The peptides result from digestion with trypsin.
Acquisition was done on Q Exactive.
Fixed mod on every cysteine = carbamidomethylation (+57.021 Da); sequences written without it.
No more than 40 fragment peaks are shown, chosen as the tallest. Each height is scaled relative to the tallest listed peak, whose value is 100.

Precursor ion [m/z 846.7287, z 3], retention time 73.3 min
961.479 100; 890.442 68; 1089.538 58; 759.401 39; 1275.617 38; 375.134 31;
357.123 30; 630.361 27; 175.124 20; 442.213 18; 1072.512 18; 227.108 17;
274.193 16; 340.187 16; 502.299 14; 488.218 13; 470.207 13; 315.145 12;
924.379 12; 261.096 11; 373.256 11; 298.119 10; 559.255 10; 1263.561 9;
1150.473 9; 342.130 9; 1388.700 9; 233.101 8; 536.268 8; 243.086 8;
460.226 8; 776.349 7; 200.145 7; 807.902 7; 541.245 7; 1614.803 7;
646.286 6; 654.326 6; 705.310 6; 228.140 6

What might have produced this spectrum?
EMNIASYDPELWQAMEQEVVR (99%)

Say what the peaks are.
y3: 373.26
y4: 502.30
y5: 630.36
y6: 759.40
y7: 890.44
y8: 961.48
y9: 1089.54
y10: 1275.62
y11: 1388.70
y13: 1614.80
y13^2: 807.90
b3: 375.13
b4: 488.22
b5: 559.26
b6: 646.29
b8: 924.38
b10: 1150.47
b11: 1263.56
y9-NH3: 1072.51
y9-H2O^2: 536.27
b3-H2O: 357.12
b4-H2O: 470.21
b5-H2O: 541.25
a4: 460.23
int. WQ: 315.15
int. PEL: 340.19
int. DPE: 342.13
int. PELWQ: 654.33

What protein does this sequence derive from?
Serine hydroxymethyltransferase (glyA, Q7N216), residues 5 to 25.

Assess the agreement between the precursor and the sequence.
The theoretical value, m/z 846.7262, yields a relative error of +3.0 ppm.

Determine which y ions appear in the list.
y3, y4, y5, y6, y7, y8, y9, y10, y11 and y13.

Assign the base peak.
You are looking at y8 at m/z 961.479, which corresponds to the last 8 residues (AMEQEVVR), charge 1+.